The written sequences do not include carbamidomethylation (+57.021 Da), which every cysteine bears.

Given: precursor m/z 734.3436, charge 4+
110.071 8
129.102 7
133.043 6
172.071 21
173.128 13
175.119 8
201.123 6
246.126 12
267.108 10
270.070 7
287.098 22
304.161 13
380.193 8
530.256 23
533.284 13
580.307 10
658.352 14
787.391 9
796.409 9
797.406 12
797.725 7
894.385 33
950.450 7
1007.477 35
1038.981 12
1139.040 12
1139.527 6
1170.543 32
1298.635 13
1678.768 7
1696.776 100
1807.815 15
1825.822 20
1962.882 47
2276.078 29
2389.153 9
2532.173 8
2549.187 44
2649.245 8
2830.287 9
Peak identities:
  175.119 y1 +R
  304.161 y2 +E
  530.256 y4 +PE
  658.352 y5 +K
  787.391 y6 +E
  950.450 y7 +Y
  1007.477 y8 +G
  1170.543 y9 +Y
  1298.635 y10 +K
  1696.776 y14
  1825.822 y15 +E
  1962.882 y16 +H
  2276.078 y19 +SIL
  2389.153 y20 +I
  2549.187 y21 +C
  172.071 b2 +NG
  287.098 b3 +D
  1678.768 y14-18
  1807.815 y15-18
  2532.173 y21-17
  270.070 b3-17
  173.128 int(IS-28)
  201.123 int(IS)
  267.108 int(HE)
  380.193 int(LHE)
  110.071 imm(H)
  133.043 imm(C(cam))
Putative peptide: NGDVCISILHEPGEDKYGYEKPEER, probability 0.99
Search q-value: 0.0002 | Observed mass: 2933.345 Da | Stretches of unproven order: N1-G2, S7-L9, P12-D15, P22-E23

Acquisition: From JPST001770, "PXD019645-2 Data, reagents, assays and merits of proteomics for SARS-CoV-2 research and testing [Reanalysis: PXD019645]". Enzyme: trypsin. These spectra were measured on Orbitrap Fusion Lumos.